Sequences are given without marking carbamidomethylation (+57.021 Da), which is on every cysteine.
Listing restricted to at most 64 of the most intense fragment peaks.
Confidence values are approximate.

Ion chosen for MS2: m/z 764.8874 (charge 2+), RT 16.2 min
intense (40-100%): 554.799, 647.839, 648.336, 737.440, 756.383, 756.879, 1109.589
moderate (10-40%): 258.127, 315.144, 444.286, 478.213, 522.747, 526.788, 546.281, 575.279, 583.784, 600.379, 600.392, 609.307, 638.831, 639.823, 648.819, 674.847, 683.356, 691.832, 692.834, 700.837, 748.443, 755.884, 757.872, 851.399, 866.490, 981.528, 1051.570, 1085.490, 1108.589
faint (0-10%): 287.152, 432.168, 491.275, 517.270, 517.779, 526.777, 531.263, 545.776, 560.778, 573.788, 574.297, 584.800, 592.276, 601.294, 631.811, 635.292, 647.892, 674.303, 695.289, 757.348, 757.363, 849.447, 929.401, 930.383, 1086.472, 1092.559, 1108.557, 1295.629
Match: YAWGANEHRPISK
Assignment confidence: near certain, 99%
Formula: C69H101N21O19
Calculated mass: 1527.7583 Da
Mass error: +1.3 ppm
Share of listed intensity explained: 62%
Residues whose order the peaks leave open: A5-N6, P10-I11
Fragment annotation: int. AWG 315.144; y4 444.286; b4 478.213; y9-H2O^2 517.270; y9-NH3^2 517.779; y10-NH3^2 546.281; y10^2 554.799; y5 600.379; y11-H2O^2 638.831; y11^2 647.839; y11^2 isotope 648.336; y12-NH3^2 674.847; y12^2 683.356; b12^2 691.832; y6 737.440; p-H2O^2 755.884; p-NH3^2 756.383; p-NH3^2 isotope 756.879; y7-NH3 849.447; y7 866.490; b8 929.401; y9 1051.570; b9 1085.490; y10 1108.589; b11 1295.629

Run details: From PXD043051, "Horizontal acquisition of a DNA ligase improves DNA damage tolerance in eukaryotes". Sample species: Adineta vaga. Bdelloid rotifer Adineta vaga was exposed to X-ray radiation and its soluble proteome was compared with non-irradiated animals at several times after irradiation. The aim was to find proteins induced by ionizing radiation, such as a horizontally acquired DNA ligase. Conditions of this sample: material: whole animal soluble protein extract. The protein sample was treated with trypsin for digestion. Recorded on timsTOF Pro.